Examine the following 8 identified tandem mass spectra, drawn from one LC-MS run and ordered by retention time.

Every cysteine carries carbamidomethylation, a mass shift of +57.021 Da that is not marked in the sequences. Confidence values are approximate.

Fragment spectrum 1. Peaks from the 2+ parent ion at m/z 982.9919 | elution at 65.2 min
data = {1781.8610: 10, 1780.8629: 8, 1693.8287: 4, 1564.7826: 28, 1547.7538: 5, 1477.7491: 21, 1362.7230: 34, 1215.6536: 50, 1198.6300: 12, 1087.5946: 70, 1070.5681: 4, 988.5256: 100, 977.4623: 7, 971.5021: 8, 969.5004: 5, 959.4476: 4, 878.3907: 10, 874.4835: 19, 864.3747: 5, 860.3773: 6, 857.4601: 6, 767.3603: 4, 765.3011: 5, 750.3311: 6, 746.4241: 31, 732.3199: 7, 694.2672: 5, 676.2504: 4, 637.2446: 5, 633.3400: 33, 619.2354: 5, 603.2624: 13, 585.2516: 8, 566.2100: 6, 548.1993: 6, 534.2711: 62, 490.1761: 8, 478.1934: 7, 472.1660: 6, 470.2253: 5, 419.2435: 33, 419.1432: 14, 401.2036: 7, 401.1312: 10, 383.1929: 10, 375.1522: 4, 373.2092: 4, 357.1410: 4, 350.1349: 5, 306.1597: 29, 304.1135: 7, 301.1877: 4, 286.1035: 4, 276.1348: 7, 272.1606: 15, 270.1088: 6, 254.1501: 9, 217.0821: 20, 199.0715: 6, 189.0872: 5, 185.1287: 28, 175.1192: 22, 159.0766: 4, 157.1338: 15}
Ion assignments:
175.1192	y1 +R
306.1597	y2 +M
419.2435	y3 +I
534.2711	y4 +D
633.3400	y5 +V
746.4241	y6 +L
874.4835	y7 +Q
988.5256	y8 +N
1087.5946	y9 +V
1215.6536	y10 +Q
1362.7230	y11 +F
1477.7491	y12 +D
1564.7826	y13 +S
1693.8287	y14 +E
1780.8629	y15 +S
185.1287	b2 +IA
272.1606	b3 +S
401.2036	b4 +E
603.2624	b6 +SD
750.3311	b7 +F
878.3907	b8 +Q
977.4623	b9 +V
857.4601	y7-NH3
971.5021	y8-NH3
1070.5681	y9-NH3
1198.6300	y10-NH3
1547.7538	y13-NH3
254.1501	b3-H2O
383.1929	b4-H2O
470.2253	b5-H2O
585.2516	b6-H2O
732.3199	b7-H2O
860.3773	b8-H2O
959.4476	b9-H2O
157.1338	a2
373.2092	a4
159.0766	int. AS
189.0872	int. SE-CO
199.0715	int. SE-H2O
217.0821	int. SE
276.1348	int. FQ
286.1035	int. SES-H2O
304.1135	int. SES
350.1349	int. SDF
375.1522	int. ASES
419.1432	int. SESD
478.1934	int. SDFQ
1781.8610	y15 isotope
Likeliest peptide: IASESDFQVNQLVDIMR, probability 99%
Formula: C84H137N23O29S
Residues the ladder does not order: I1-A2

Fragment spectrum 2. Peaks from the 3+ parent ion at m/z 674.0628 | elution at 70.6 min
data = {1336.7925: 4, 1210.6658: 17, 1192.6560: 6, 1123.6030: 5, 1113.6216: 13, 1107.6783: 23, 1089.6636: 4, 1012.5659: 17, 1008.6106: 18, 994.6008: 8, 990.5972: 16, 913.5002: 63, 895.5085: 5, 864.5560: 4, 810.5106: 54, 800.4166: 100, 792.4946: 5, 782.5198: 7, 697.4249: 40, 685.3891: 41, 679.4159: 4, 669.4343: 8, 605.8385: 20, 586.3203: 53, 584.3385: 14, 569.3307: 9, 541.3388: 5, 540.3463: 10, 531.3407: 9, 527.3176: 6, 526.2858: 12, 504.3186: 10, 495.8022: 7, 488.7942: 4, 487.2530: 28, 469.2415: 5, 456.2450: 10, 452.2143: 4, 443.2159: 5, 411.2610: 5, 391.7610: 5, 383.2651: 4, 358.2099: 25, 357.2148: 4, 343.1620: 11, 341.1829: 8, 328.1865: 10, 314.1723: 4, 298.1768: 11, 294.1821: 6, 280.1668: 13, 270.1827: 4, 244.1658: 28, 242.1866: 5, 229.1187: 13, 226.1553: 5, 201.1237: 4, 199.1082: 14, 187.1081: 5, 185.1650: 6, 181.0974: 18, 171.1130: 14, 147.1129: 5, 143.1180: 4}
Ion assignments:
147.1129	y1 +K
244.1658	y2 +P
358.2099	y3 +N
487.2530	y4 +E
586.3203	y5 +V
685.3891	y6 +V
800.4166	y7 +D
913.5002	y8 +L
1012.5659	y9 +V
1113.6216	y10 +T
1210.6658	y11 +P
605.8385	y11²⁺
242.1866	b2 +LK
357.2148	b3 +D
527.3176	b5 +GI
584.3385	b6 +G
697.4249	b7 +L
810.5106	b8 +L
1008.6106	b10 +PT
1107.6783	b11 +V
226.1553	y2-H2O
341.1829	y3-NH3
469.2415	y4-H2O
1192.6560	y11-H2O
199.1082	b4-NH3²⁺
679.4159	b7-H2O
792.4946	b8-H2O
990.5972	b10-H2O
495.8022	b10-H2O²⁺
1089.6636	b11-H2O
669.4343	a7
782.5198	a8
143.1180	int. GI-CO
171.1130	int. GI
201.1237	int. TV
229.1187	int. LD
280.1668	int. PTV-H2O
298.1768	int. PTV
314.1723	int. DVV
328.1865	int. VLD
343.1620	int. VEN
411.2610	int. LPTV
443.2159	int. DVVE
526.2858	int. PTVLD
Likeliest peptide: LKDGIGLLPTVLDVVENPK, probability 99%
Formula: C92H158N22O28
Residues the ladder does not order: L1-K2, G4-I5

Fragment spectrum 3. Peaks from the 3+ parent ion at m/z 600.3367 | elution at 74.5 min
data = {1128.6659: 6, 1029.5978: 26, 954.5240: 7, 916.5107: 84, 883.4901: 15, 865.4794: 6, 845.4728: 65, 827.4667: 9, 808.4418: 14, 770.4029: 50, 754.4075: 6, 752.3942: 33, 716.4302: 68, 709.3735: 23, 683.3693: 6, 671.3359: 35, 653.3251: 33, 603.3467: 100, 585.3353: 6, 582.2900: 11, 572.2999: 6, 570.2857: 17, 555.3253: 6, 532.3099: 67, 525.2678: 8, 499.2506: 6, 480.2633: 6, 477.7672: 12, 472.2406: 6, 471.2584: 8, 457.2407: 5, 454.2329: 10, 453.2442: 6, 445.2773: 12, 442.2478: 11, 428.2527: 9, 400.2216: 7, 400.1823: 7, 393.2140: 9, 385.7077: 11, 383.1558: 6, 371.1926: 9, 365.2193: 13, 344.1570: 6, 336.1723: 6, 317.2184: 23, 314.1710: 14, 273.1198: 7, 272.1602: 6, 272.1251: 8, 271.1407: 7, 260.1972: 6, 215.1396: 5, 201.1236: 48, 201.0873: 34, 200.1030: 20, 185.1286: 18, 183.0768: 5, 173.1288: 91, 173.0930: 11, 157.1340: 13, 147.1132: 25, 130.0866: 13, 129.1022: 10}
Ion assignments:
147.1132	y1 +K
260.1972	y2 +L
317.2184	y3 +G
445.2773	y4 +Q
532.3099	y5 +S
603.3467	y6 +A
716.4302	y7 +L
845.4728	y8 +E
916.5107	y9 +A
1029.5978	y10 +I
1128.6659	y11 +V
201.1236	b2 +TV
272.1602	b3 +A
400.2216	b4 +Q
471.2584	b5 +A
671.3359	b7 +EA
770.4029	b8 +V
883.4901	b9 +I
954.5240	b10 +A
129.1022	y1-H2O
130.0866	y1-NH3
428.2527	y4-NH3
585.3353	y6-H2O
827.4667	y8-H2O
453.2442	b5-H2O
454.2329	b5-NH3
582.2900	b6-H2O
653.3251	b7-H2O
752.3942	b8-H2O
865.4794	b9-H2O
173.1288	a2
157.1340	int. IA-CO
173.0930	int. AE-CO
183.0768	int. AE-H2O
185.1286	int. IA
200.1030	int. AQ
201.0873	int. AE
271.1407	int. AQA
272.1251	int. AEA
273.1198	int. SQG
314.1710	int. IAE
344.1570	int. ASQG
371.1926	int. AEAV
400.1823	int. AQAE
Likeliest peptide: TVAQAEAVIAELASQGLK, probability 99%
Formula: C78H135N21O27
Residues the ladder does not order: T1-V2, E6-A7

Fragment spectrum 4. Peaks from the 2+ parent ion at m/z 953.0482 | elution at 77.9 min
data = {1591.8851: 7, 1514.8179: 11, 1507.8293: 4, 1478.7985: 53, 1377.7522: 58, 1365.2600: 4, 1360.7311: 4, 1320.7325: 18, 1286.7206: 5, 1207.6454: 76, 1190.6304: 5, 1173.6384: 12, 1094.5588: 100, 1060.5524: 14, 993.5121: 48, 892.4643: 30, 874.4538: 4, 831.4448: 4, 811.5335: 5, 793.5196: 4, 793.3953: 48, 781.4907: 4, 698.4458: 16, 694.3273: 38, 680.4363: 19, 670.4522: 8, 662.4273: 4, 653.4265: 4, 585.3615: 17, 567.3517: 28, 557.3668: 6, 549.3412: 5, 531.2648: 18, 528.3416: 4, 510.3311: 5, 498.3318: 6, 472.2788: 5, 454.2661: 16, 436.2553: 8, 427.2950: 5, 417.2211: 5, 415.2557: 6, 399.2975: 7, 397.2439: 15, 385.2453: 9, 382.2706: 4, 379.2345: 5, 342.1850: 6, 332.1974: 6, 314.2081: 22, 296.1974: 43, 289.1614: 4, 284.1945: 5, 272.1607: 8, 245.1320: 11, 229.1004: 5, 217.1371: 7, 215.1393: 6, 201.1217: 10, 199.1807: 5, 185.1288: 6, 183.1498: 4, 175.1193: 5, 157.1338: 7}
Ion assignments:
175.1193	y1 +R
289.1614	y2 +N
417.2211	y3 +Q
531.2648	y4 +N
694.3273	y5 +Y
793.3953	y6 +V
892.4643	y7 +V
993.5121	y8 +T
1094.5588	y9 +T
1207.6454	y10 +L
1320.7325	y11 +L
1377.7522	y12 +G
1478.7985	y13 +T
1591.8851	y14 +L
201.1217	b2 +LS
314.2081	b3 +L
427.2950	b4 +L
528.3416	b5 +T
585.3615	b6 +G
698.4458	b7 +L
811.5335	b8 +L
1360.7311	y12-NH3
296.1974	b3-H2O
510.3311	b5-H2O
567.3517	b6-H2O
680.4363	b7-H2O
793.5196	b8-H2O
399.2975	a4
557.3668	a6
670.4522	a7
215.1393	int. LT
272.1607	int. LTG
284.1945	int. GLL
385.2453	int. LLTG
415.2557	int. SLLT
Likeliest peptide: LSLLTGLLTTVVYNQNR, probability 99%
Formula: C85H145N23O26
Residues the ladder does not order: L1-S2
Likely co-fragmented peptide: IMFPMIISVEEVQELK/2 at m/z 953.51, with b2 245.1320, y7 874.4538, y9 1060.5524, y10 1173.6384, y11 1286.7206, y13 1514.8179

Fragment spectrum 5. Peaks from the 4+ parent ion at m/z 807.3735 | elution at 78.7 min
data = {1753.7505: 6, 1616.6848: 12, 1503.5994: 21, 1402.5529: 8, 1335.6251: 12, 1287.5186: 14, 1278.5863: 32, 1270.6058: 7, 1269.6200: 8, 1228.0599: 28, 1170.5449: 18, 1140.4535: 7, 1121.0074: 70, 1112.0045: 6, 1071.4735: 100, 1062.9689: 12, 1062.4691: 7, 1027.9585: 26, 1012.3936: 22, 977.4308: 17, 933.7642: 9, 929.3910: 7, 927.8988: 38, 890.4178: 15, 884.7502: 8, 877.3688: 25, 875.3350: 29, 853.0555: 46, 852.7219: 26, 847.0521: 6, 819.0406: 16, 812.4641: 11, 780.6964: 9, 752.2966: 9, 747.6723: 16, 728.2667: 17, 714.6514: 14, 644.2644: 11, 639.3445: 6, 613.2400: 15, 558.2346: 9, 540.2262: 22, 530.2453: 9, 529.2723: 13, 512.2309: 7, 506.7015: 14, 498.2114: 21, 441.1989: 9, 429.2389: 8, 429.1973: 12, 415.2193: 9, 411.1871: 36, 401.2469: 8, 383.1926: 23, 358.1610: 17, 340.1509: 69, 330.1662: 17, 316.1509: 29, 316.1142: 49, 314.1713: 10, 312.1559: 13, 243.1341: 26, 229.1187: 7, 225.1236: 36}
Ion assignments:
498.2114	y3 +YCR
613.2400	y4 +D
728.2667	y5 +D
875.3350	y6 +F
1012.3936	y7 +H
506.7015	y7²⁺
1140.4535	y8 +Q
1287.5186	y9 +F
644.2644	y9²⁺
1402.5529	y10 +D
1503.5994	y11 +T
752.2966	y11²⁺
1616.6848	y12 +L
1753.7505	y13 +H
877.3688	y13²⁺
927.8988	y14²⁺ +T
977.4308	y15²⁺ +V
1027.9585	y16²⁺ +T
1071.4735	y17²⁺ +S
714.6514	y17³⁺
1121.0074	y18²⁺ +V
747.6723	y18³⁺
1170.5449	y19²⁺ +V
780.6964	y19³⁺
1228.0599	y20²⁺ +D
819.0406	y20³⁺
1278.5863	y21²⁺ +T
852.7219	y21³⁺
890.4178	y22³⁺ +L
243.1341	b2 +EL
358.1610	b3 +D
429.1973	b4 +A
558.2346	b5 +E
1062.4691	y17-H2O²⁺
1062.9689	y17-NH3²⁺
1112.0045	y18-H2O²⁺
225.1236	b2-H2O
340.1509	b3-H2O
411.1871	b4-H2O
540.2262	b5-H2O
330.1662	a3
530.2453	a5
229.1187	int. LD
314.1713	int. AEL
316.1142	int. DAE
316.1509	int. TDV
415.2193	int. AELT
429.2389	int. LTDV
853.0555	y21³⁺ isotope
Likeliest peptide: ELDAELTDVVSTVTHLTDFQHFDDYCR, probability 99%
Formula: C140H208N36O50S
Residues the ladder does not order: E1-L2, Y25-R27

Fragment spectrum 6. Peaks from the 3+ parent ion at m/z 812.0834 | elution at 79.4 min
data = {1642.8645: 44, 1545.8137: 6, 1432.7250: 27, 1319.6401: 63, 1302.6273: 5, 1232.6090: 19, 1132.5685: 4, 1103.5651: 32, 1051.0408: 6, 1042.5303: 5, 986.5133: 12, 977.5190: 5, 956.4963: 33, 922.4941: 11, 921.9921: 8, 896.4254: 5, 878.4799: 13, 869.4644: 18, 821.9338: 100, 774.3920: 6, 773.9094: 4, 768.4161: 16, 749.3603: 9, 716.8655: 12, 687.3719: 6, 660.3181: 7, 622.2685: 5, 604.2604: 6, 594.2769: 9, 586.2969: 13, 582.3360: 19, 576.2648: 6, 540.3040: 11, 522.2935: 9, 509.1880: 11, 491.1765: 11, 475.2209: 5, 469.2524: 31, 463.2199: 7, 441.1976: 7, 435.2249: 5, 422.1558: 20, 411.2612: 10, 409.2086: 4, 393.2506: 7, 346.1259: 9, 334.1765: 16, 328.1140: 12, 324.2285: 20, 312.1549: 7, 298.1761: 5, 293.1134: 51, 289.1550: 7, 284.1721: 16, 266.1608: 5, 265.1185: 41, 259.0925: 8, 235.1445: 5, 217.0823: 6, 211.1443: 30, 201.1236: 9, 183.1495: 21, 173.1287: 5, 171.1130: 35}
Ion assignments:
284.1721	y2 +HK
469.2524	y4 +GQ
582.3360	y5 +L
768.4161	y6 +W
869.4644	y7 +T
956.4963	y8 +S
1103.5651	y9 +F
1232.6090	y10 +E
1319.6401	y11 +S
660.3181	y11²⁺
1432.7250	y12 +L
716.8655	y12²⁺
1545.8137	y13 +L
1642.8645	y14 +P
821.9338	y14²⁺
878.4799	y15²⁺ +L
921.9921	y16²⁺ +S
986.5133	y17²⁺ +E
1051.0408	y18²⁺ +E
1132.5685	y19²⁺ +Y
171.1130	b2 +AV
334.1765	b3 +Y
463.2199	b4 +E
266.1608	y2-H2O
1042.5303	y18-NH3²⁺
435.2249	a4
173.1287	int. SL-CO
183.1495	int. LP-CO
201.1236	int. SL
211.1443	int. LP
217.0823	int. ES
259.0925	int. EE
265.1185	int. YE-CO
293.1134	int. YE
298.1761	int. SLP
324.2285	int. LPL
328.1140	int. EES-H2O
346.1259	int. EES
411.2612	int. SLPL
422.1558	int. YEE
509.1880	int. YEES
540.3040	int. PLLSE
687.3719	int. PLLSEF
922.4941	y16²⁺ isotope
Likeliest peptide: AVYEESLPLLSEFSTWLGQHK, probability 99%
Formula: C113H168N26O34
Residues the ladder does not order: A1-V2, G18-Q19, H20-K21

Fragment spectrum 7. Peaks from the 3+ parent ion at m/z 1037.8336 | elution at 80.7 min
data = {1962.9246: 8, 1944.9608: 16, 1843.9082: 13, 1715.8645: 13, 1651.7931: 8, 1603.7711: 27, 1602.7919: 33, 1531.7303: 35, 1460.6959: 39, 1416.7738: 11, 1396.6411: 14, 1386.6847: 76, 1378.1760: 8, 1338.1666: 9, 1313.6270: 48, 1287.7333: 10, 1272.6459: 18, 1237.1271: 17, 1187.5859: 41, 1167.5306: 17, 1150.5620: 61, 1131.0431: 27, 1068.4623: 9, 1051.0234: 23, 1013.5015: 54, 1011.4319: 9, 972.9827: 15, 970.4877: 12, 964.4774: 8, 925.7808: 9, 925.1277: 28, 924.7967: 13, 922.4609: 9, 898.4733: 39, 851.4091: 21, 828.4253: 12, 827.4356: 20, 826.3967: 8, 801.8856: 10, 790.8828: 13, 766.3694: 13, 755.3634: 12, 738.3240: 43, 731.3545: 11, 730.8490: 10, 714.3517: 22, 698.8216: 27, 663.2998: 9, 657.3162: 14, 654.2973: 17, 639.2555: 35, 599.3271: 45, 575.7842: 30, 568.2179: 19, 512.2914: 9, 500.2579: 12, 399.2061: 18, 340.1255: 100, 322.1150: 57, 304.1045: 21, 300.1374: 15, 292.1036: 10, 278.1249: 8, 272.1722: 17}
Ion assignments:
272.1722	y2 +PR
500.2579	y4 +NN
599.3271	y5 +V
714.3517	y6 +D
827.4356	y7 +L
898.4733	y8 +A
1013.5015	y9 +D
1150.5620	y10 +H
575.7842	y10²⁺
1313.6270	y11 +Y
657.3162	y11²⁺
1460.6959	y12 +F
730.8490	y12²⁺
1531.7303	y13 +A
766.3694	y13²⁺
801.8856	y14²⁺ +A
1715.8645	y15 +L
1843.9082	y17 +GA
922.4609	y17²⁺
1944.9608	y18 +T
972.9827	y18²⁺
1051.0234	y20²⁺ +GV
1131.0431	y21²⁺ +C
1187.5859	y22²⁺ +L
1237.1271	y23²⁺ +V
1272.6459	y24²⁺ +A
1338.1666	y25²⁺ +M
1386.6847	y26²⁺ +P
924.7967	y26³⁺
970.4877	y27³⁺ +H
340.1255	b3 +DSH
568.2179	b5 +PM
639.2555	b6 +A
738.3240	b7 +V
851.4091	b8 +L
1011.4319	b9 +C
1068.4623	b10 +G
1167.5306	b11 +V
663.2998	b13²⁺ +TG
1396.6411	b14 +A
698.8216	b14²⁺
755.3634	b15²⁺ +L
790.8828	b16²⁺ +A
1651.7931	b17 +A
826.3967	b17²⁺
964.4774	y18-NH3²⁺
1378.1760	y26-NH3²⁺
322.1150	b3-H2O
654.2973	b13-H2O²⁺
300.1374	int. PMA
399.2061	int. PMAV
512.2914	int. PMAVL
731.3545	y12²⁺ isotope
828.4253	y7 isotope
925.1277	y26³⁺ isotope
Likeliest peptide: DSHPMAVLCGVTGALAAFYHDALDVNNPR, probability 99%
Formula: C135H207N39O42S2
Residues the ladder does not order: D1-S2, P28-R29

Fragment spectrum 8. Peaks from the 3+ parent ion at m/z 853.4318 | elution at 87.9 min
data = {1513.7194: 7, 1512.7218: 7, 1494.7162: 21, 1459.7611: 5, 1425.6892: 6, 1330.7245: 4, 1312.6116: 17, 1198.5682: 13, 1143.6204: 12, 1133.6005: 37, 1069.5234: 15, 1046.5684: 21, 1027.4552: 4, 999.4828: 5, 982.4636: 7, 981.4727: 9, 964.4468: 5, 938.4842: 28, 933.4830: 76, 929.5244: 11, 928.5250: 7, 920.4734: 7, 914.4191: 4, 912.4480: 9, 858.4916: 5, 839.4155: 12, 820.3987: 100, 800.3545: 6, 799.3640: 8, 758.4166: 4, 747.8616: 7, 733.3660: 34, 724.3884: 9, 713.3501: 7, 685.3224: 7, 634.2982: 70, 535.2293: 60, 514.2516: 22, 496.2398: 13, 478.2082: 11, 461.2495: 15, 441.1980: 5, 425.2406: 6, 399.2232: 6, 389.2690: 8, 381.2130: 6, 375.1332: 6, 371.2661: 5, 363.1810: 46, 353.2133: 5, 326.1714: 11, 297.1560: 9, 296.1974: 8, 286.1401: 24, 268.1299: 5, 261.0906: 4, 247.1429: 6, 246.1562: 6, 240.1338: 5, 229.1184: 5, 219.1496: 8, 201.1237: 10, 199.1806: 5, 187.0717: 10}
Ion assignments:
363.1810	y3 +GMR
478.2082	y4 +D
535.2293	y5 +G
634.2982	y6 +V
733.3660	y7 +V
820.3987	y8 +S
933.4830	y9 +I
1046.5684	y10 +I
1133.6005	y11 +S
187.0717	b2 +EG
286.1401	b3 +V
399.2232	b4 +L
514.2516	b5 +D
724.3884	b7 +PL
839.4155	b8 +D
938.4842	b9 +V
1069.5234	b10 +M
1198.5682	b11 +E
1312.6116	b12 +N
1425.6892	b13 +L
1512.7218	b14 +S
268.1299	b3-H2O
381.2130	b4-H2O
496.2398	b5-H2O
920.4734	b9-H2O
1494.7162	b14-H2O
201.1237	int. LS
229.1184	int. LD
261.0906	int. ME
326.1714	int. LDP
375.1332	int. MEN
425.2406	int. VLDP
441.1980	int. DPLD
685.3224	int. PLDVME
1513.7194	b14 isotope
Likeliest peptide: EGVLDPLDVMENLSIISVVGDGMR, probability 99%
Formula: C109H184N28O38S2
Residues the ladder does not order: E1-G2, P6-L7, G22-R24

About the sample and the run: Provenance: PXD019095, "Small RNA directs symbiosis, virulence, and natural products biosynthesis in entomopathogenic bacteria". The sample derives from Photorhabdus laumondii. The study examines how the Hfq-dependent small RNA ArcZ controls specialized metabolite production in entomopathogenic bacteria by base-pairing with the mRNA of the repressor HexA. Label-free proteomics of bacterial cell pellets was used alongside transcriptomics to describe the regulon. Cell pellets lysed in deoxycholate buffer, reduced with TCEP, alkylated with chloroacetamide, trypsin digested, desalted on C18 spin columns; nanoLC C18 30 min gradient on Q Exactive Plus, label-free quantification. Peptides were generated by digestion with trypsin.